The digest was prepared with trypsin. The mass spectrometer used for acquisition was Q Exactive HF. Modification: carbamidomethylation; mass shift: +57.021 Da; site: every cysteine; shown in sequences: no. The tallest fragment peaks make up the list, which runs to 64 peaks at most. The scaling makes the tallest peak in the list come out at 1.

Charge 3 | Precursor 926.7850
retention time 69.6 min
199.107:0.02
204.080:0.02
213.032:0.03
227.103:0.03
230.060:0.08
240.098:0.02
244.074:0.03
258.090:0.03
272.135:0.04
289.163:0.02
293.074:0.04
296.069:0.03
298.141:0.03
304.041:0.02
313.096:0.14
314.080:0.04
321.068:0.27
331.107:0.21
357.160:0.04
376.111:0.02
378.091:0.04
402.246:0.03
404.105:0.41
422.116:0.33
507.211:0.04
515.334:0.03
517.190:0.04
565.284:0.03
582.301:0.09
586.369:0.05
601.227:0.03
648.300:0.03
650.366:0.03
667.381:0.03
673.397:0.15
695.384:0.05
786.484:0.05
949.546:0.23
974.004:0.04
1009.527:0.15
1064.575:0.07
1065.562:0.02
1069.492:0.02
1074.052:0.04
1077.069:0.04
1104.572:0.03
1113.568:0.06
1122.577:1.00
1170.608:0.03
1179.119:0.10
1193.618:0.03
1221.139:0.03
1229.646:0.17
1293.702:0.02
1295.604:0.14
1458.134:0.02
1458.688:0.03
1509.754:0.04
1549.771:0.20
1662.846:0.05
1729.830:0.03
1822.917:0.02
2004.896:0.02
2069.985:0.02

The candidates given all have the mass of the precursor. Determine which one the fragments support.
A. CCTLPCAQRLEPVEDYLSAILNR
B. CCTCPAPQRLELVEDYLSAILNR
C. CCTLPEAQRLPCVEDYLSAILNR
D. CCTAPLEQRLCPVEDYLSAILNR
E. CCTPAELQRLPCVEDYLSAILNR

CCTLPEAQRLPCVEDYLSAILNR, option C.

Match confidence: 99%
Fragment matches: 289.163 -> y2 | 402.246 -> y3 | 515.334 -> y4 | 586.369 -> y5 | 673.397 -> y6 | 786.484 -> y7 | 949.546 -> y8 | 1064.575 -> y9 | 1193.618 -> y10 | 1549.771 -> y13 | 1662.846 -> y14 | 974.004 -> y16++ | 1009.527 -> y17++ | 1074.052 -> y18++ | 1122.577 -> y19++ | 1179.119 -> y20++ | 1229.646 -> y21++ | 321.068 -> b2 | 422.116 -> b3 | 272.135 -> y2-NH3 | 1113.568 -> y19-H2O++ | 1170.608 -> y20-NH3++ | 1221.139 -> y21-NH3++ | 404.105 -> b3-H2O | 517.190 -> b4-H2O | 293.074 -> a2 | 199.107 -> int. PE-CO | 227.103 -> int. PE | 258.090 -> int. PC | 298.141 -> int. PEA | 357.160 -> int. PCV | 507.211 -> int. VEDY | 582.301 -> int. PEAQR | 601.227 -> int. PCVED | 695.384 -> int. PEAQRL